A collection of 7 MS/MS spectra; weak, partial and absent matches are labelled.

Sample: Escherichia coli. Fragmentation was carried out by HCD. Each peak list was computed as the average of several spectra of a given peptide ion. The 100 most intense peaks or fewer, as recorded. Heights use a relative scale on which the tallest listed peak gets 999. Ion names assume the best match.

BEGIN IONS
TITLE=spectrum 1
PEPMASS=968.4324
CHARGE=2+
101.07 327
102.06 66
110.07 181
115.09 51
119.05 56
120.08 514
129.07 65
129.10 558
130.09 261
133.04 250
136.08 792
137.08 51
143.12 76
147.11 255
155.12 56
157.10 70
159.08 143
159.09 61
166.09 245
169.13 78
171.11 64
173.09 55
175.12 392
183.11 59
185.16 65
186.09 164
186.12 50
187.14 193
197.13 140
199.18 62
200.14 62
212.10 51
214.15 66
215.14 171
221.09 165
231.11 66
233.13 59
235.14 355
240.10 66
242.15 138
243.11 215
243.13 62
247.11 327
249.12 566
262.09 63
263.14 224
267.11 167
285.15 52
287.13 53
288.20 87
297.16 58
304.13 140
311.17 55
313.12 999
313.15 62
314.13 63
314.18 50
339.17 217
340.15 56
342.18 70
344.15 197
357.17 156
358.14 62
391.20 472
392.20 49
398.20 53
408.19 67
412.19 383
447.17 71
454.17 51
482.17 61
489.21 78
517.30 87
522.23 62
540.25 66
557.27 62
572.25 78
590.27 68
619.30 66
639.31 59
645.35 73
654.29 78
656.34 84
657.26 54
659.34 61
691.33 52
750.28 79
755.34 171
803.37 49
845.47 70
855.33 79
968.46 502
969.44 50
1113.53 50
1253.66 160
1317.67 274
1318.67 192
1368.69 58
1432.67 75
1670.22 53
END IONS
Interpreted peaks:
- Imm-Q, 101.07
- Imm-F, 120.08
- Imm-C(cam), 133.04
- Imm-Y, 136.08
- Imm-Y+i, 137.08
- b2, 159.08
- y1, 166.09
- GGQ internal, 243.11
- y2-CH4SO, 249.12
- GQV internal, 285.15
- TGQ internal, 287.13
- b3-H2O, 304.13
- y2, 313.12
- y2+i, 314.13
- GGQV internal, 342.18
- TGGQ internal, 344.15
- y3, 412.19
- C[Carbamidomethyl]TGQ internal, 447.17
- a4, 454.17
- b4, 482.17
- y4-H2O, 522.23
- y4, 540.25
- y6, 654.29
- y7-CH4SO, 691.33
- b7-H2O, 750.28
- y7, 755.34
- b8, 855.33
Best candidate: ASYC[Carbamidomethyl]TGQSINVTGGQVM[Oxidation]F - 0.99

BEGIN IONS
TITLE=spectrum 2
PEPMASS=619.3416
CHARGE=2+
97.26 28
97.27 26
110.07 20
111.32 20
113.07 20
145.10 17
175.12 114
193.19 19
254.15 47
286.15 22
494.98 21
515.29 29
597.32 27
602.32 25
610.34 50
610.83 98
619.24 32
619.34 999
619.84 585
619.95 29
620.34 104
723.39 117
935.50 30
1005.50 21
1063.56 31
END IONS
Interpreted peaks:
- Imm-H, 110.07
- a2, 145.10
- y1, 175.12
- b3-H2O, 254.15
- y2-NH3, 286.15
- b5, 515.29
- parent-H2O²⁺, 610.34
- parent-NH3²⁺, 610.83
- parent²⁺, 619.34
- parent²⁺+i, 619.84
- parent²⁺+2i, 620.34
- y6, 723.39
- b9, 935.50
- b10, 1063.56
Best candidate: ATVSRPVSHQR - 0.90

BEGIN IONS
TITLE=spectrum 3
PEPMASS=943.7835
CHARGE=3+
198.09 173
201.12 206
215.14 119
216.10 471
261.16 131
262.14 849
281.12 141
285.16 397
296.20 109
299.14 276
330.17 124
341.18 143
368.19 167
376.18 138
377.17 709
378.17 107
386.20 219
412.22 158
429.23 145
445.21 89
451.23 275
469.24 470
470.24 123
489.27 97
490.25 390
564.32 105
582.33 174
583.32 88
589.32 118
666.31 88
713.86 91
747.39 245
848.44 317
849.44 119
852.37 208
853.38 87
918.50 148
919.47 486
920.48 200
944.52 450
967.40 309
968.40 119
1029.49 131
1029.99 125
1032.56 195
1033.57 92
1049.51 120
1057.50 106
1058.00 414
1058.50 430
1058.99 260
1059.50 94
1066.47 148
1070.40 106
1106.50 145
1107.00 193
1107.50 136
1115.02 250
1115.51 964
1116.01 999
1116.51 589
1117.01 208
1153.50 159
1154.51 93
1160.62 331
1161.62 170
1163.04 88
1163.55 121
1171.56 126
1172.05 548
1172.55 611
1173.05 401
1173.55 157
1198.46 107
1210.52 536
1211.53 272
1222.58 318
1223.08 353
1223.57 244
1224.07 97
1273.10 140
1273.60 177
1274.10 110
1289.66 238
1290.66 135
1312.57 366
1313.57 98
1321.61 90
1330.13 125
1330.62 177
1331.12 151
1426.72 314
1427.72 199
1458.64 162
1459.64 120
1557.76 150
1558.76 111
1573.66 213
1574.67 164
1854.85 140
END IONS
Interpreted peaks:
- NT-H2O internal, 198.09
- TV internal, 201.12
- TL internal, 215.14
- NT internal, 216.10
- y2, 262.14
- b3, 285.16
- TLN[Deamidated] internal, 330.17
- b4-H2O, 368.19
- y3, 377.17
- y3+i, 378.17
- b4, 386.20
- TVIN[Deamidated] internal, 429.23
- b5-H2O, 469.24
- b5-H2O+i, 470.24
- y4, 490.25
- b6-H2O, 582.33
- y5, 589.32
- y14²⁺, 713.86
- y7, 747.39
- y8, 848.44
- y8+i, 849.44
- y9, 919.47
- y9+i, 920.48
- y19²⁺, 1029.49
- y19²⁺+i, 1029.99
- y10, 1032.56
- y10+i, 1033.57
- y20²⁺, 1058.00
- y20²⁺+i, 1058.50
- y20²⁺+2i, 1058.99
- y20²⁺+3i, 1059.50
- y21-H2O²⁺, 1106.50
- y21-H2O²⁺+i, 1107.00
- y21-H2O²⁺+2i, 1107.50
- y21²⁺, 1115.51
- y21²⁺+i, 1116.01
- y21²⁺+2i, 1116.51
- y21²⁺+3i, 1117.01
- y12, 1160.62
- y12+i, 1161.62
- y22-H2O²⁺, 1163.04
- y22-H2O²⁺+i, 1163.55
- y22²⁺, 1172.05
- y22²⁺+i, 1172.55
- y22²⁺+2i, 1173.05
- y22²⁺+3i, 1173.55
- y23²⁺, 1222.58
- y23²⁺+i, 1223.08
- y23²⁺+2i, 1223.57
- y23²⁺+3i, 1224.07
- y24²⁺, 1273.10
- y24²⁺+i, 1273.60
- y24²⁺+2i, 1274.10
- y13, 1289.66
- y13+i, 1290.66
- y25-NH3²⁺, 1321.61
- y25²⁺, 1330.13
- y25²⁺+i, 1330.62
- y25²⁺+2i, 1331.12
- y14, 1426.72
- y14+i, 1427.72
- y15, 1557.76
- y15+i, 1558.76
Best candidate: AVNTTLN[Deamidated]GGEQWMHEGAIATGTVIN[Deamidated]DK - 0.99

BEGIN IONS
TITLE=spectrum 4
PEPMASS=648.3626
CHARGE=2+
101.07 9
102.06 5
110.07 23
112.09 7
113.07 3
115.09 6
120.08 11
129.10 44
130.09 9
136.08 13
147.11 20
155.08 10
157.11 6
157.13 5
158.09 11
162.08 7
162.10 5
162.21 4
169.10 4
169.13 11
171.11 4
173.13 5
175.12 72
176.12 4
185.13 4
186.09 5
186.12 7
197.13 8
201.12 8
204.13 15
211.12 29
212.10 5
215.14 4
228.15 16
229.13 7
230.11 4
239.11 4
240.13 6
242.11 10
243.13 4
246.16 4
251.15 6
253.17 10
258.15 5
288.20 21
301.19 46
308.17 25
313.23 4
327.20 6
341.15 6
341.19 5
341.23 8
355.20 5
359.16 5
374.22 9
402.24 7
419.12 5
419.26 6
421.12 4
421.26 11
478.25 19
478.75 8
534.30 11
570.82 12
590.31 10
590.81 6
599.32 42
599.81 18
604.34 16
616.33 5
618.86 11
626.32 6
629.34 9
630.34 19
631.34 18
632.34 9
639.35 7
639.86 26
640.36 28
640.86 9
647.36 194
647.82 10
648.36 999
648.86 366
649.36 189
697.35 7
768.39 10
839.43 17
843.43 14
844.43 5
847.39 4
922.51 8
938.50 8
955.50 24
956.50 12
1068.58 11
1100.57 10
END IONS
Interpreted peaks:
- Imm-Q, 101.07
- Imm-E, 102.06
- Imm-R-NH3, 112.09
- y1-H2O, 157.11
- y1-NH3, 158.09
- y1, 175.12
- y1+i, 176.12
- b2-NH3, 211.12
- PGG internal, 212.10
- b2, 228.15
- y2-NH3, 229.13
- y2, 246.16
- a3, 313.23
- b3, 341.23
- y3, 374.22
- b4-NH3, 421.26
- y9²⁺, 478.25
- y9²⁺+i, 478.75
- y5-NH3, 599.32
- parent²⁺, 648.36
- parent²⁺+i, 648.86
- parent²⁺+2i, 649.36
- b9, 922.51
- y9, 955.50
- y9+i, 956.50
- y10, 1068.58
Best candidate: ARLPGGQLEQAR - 0.99

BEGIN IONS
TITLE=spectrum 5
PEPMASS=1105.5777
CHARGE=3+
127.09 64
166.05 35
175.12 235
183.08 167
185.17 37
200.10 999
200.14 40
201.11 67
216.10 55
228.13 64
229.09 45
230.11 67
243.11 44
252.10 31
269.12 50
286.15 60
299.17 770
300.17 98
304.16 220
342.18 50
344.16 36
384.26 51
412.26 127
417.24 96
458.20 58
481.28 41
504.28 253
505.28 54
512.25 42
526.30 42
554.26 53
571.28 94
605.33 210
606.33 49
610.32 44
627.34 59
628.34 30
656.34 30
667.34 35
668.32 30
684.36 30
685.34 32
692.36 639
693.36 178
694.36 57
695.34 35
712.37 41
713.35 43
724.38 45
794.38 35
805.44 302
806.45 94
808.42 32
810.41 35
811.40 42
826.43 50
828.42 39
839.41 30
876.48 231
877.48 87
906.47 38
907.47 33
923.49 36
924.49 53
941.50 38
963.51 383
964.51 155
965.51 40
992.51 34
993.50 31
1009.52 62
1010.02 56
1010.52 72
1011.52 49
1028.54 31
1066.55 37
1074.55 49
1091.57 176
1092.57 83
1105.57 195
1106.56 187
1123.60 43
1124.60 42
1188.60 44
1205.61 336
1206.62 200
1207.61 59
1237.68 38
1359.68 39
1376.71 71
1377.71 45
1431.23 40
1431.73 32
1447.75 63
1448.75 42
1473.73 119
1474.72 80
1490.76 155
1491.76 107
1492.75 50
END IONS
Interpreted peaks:
- y1, 175.12
- b2-NH3, 183.08
- b2, 200.10
- QV-CO internal, 200.14
- b2+i, 201.11
- TN internal, 216.10
- QV internal, 228.13
- NN internal, 229.09
- TQ internal, 230.11
- QN internal, 243.11
- y2-H2O, 286.15
- b3, 299.17
- b3+i, 300.17
- y2, 304.16
- NNI internal, 342.18
- TQN internal, 344.16
- a4, 384.26
- b4, 412.26
- y3, 417.24
- TQNN internal, 458.20
- y4, 504.28
- y4+i, 505.28
- y5, 605.33
- y5+i, 606.33
- b6-H2O, 610.32
- y6, 692.36
- y6+i, 693.36
- y6+2i, 694.36
- y7, 805.44
- y7+i, 806.45
- y8, 876.48
- y8+i, 877.48
- y16-NH3²⁺, 907.47
- y9, 963.51
- y9+i, 964.51
- y9+2i, 965.51
- y10-NH3, 1074.55
- y10, 1091.57
- y10+i, 1092.57
- parent³⁺, 1105.57
- y11-NH3, 1188.60
- y11, 1205.61
- y11+i, 1206.62
- y11+2i, 1207.61
- b12-H2O, 1237.68
Best candidate: AQVIN[Deamidated]TNSLSLITQNNINK[Acetyl]NQSALSTSIER - 0.90

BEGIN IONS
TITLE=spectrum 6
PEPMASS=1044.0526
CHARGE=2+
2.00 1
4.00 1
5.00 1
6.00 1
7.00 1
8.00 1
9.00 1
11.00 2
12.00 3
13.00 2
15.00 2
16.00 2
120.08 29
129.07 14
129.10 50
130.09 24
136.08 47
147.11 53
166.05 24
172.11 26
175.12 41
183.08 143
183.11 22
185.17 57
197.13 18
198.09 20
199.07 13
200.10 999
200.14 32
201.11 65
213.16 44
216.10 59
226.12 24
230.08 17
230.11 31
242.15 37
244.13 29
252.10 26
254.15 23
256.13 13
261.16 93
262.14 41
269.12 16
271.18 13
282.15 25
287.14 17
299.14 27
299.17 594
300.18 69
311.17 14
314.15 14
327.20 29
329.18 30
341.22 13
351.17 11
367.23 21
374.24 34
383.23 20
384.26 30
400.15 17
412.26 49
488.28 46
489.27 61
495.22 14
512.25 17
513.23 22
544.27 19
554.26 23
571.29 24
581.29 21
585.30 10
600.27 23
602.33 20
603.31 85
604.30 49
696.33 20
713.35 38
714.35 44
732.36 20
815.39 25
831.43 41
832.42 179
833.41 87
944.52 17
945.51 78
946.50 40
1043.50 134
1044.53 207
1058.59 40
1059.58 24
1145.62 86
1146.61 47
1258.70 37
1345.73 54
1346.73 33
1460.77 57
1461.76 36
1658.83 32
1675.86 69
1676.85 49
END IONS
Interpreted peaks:
- y1-H2O, 129.10
- y1-NH3, 130.09
- y1, 147.11
- a2, 172.11
- b2-NH3, 183.08
- VI-CO internal, 185.17
- NT-H2O internal, 198.09
- b2, 200.10
- b2+i, 201.11
- VI internal, 213.16
- NT internal, 216.10
- N[Deamidated]N internal, 230.08
- TQ internal, 230.11
- y2-NH3, 244.13
- y2, 261.16
- a3, 271.18
- b3-NH3, 282.15
- b3, 299.17
- b3+i, 300.18
- INT-H2O internal, 311.17
- VIN internal, 327.20
- INT internal, 329.18
- QVI internal, 341.22
- y3, 374.24
- a4, 384.26
- b4, 412.26
- y4, 488.28
- y5, 603.31
- y5+i, 604.30
- y6-NH3, 714.35
- y7-NH3, 815.39
- y7, 832.42
- y7+i, 833.41
- y8, 945.51
- y8+i, 946.50
- y9, 1058.59
- y9+i, 1059.58
- y10, 1145.62
- y10+i, 1146.61
- y11, 1258.70
- y12, 1345.73
- y12+i, 1346.73
- y13, 1460.77
- y13+i, 1461.76
- y15-NH3, 1658.83
- y15, 1675.86
- y15+i, 1676.85
Best candidate: AQVINTN[Deamidated]SLSLITQN[Deamidated]NINK - 0.55 or AQVINTN[Deamidated]SLSLITQNN[Deamidated]INK - 0.35 or AQVINTN[Deamidated]SLSLITQNNIN[Deamidated]K - 0.05
The fragments leave the site open.

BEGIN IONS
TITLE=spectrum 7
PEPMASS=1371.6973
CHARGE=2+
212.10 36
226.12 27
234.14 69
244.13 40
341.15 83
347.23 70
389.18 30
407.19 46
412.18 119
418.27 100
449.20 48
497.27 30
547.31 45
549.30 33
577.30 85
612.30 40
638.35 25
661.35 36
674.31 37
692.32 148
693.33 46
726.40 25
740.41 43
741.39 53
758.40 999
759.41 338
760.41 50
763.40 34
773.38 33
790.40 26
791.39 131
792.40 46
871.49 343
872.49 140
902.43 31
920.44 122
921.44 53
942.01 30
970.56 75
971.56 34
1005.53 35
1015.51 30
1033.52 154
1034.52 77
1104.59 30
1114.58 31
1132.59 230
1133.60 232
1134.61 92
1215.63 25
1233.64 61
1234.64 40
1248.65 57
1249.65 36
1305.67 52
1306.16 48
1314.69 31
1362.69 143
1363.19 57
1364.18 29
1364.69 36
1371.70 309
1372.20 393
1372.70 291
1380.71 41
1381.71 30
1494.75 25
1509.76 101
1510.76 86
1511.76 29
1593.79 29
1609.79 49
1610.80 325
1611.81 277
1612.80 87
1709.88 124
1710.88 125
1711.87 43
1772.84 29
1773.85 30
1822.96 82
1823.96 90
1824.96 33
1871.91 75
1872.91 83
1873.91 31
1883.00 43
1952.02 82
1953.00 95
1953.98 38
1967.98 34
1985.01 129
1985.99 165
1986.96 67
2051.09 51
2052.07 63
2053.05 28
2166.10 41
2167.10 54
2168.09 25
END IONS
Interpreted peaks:
- PN internal, 212.10
- b2-H2O, 226.12
- y2, 234.14
- b2, 244.13
- PNE internal, 341.15
- y3, 347.23
- b3-H2O, 389.18
- b3, 407.19
- PNEA internal, 412.18
- y4, 418.27
- YGLD internal, 449.20
- y5, 547.31
- a5, 549.30
- b5, 577.30
- PNEALS internal, 612.30
- y6, 661.35
- b6-H2O, 674.31
- b6, 692.32
- b6+i, 693.33
- y7, 758.40
- y7+i, 759.41
- y7+2i, 760.41
- a7, 763.40
- b7-H2O, 773.38
- b7, 791.39
- b7+i, 792.40
- y8, 871.49
- y8+i, 872.49
- b8-H2O, 902.43
- b8, 920.44
- b8+i, 921.44
- y9, 970.56
- y9+i, 971.56
- a9, 1005.53
- b9-H2O, 1015.51
- b9, 1033.52
- b9+i, 1034.52
- a10, 1104.59
- b10-H2O, 1114.58
- b10, 1132.59
- b10+i, 1133.60
- b10+2i, 1134.61
- b11-H2O, 1215.63
- b11, 1233.64
- b11+i, 1234.64
- y11, 1248.65
- y11+i, 1249.65
- y23-NH3²⁺, 1305.67
- y23-NH3²⁺+i, 1306.16
- y12, 1362.69
- parent²⁺, 1371.70
- parent²⁺+i, 1372.20
- parent²⁺+2i, 1372.70
- b12, 1380.71
- b12+i, 1381.71
- b13, 1494.75
- y13, 1509.76
- y13+i, 1510.76
- y13+2i, 1511.76
- y14-NH3, 1593.79
- y14, 1610.80
- y14+i, 1611.81
- y14+2i, 1612.80
- y15, 1709.88
- y15+i, 1710.88
- y15+2i, 1711.87
- b15, 1772.84
- b15+i, 1773.85
- y16, 1822.96
- y16+i, 1823.96
- y16+2i, 1824.96
- b16, 1871.91
- b16+i, 1872.91
- b16+2i, 1873.91
- y17, 1952.02
- y17+i, 1953.00
- y17+2i, 1953.98
- b17-NH3, 1967.98
- y18, 2051.09
- y18+i, 2052.07
- y18+2i, 2053.05
- y19, 2166.10
- y19+i, 2167.10
- y19+2i, 2168.09
Best candidate: DKYGLDVELVTFNDYVLPNEALSK - 0.99